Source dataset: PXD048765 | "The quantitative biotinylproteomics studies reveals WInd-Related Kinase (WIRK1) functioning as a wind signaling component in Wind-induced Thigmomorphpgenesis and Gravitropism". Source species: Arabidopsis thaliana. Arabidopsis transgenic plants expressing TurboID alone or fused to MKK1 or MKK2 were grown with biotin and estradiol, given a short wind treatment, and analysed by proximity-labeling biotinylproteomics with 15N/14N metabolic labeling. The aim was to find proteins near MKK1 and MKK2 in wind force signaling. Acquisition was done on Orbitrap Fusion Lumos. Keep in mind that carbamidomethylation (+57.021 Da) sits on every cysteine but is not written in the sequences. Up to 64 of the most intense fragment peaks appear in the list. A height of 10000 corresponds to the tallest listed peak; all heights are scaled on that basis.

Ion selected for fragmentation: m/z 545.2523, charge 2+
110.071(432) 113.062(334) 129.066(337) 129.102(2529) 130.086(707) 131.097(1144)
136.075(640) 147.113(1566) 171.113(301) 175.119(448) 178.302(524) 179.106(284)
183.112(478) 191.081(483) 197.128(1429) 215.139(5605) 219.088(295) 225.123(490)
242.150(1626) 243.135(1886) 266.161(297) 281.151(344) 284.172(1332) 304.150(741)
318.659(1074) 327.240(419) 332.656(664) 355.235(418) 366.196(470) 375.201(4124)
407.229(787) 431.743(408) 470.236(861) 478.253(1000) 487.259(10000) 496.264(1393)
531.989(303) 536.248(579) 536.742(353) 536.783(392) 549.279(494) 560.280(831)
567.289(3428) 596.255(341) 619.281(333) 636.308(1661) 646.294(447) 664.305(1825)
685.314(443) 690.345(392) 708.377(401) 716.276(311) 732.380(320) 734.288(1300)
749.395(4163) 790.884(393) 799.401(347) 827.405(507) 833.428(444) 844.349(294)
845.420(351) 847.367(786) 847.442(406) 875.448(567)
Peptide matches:
* EIIS(+79.97)PGEHK - 99%
Modified residues: phosphorylation on S4
Mass error: -0.3 ppm
Backbone bonds with an ion: 6 of 8
Taxon: Arabidopsis thaliana
Fragment assignments: {"imm. H": 110.071, "y1-H2O": 129.102, "y1-NH3": 130.086, "y1": 147.113, "a2": 215.139, "b2-H2O": 225.123, "b2": 243.135, "y2-H2O": 266.161, "y2": 284.172, "y6-H3PO4(2+)": 318.659, "y7-H3PO4(2+)": 375.201, "y8-H3PO4(2+)": 431.743, "y4": 470.236, "parent-H3PO4(2+)": 496.264, "parent-H2O(2+)": 536.248, "parent-NH3(2+)": 536.742, "y5-H2O": 549.279, "y5": 567.289, "y6-H3PO4": 636.308, "y6-H2O": 716.276, "y6": 734.288, "y7-H3PO4": 749.395, "b8-H3PO4": 845.420, "y7": 847.367}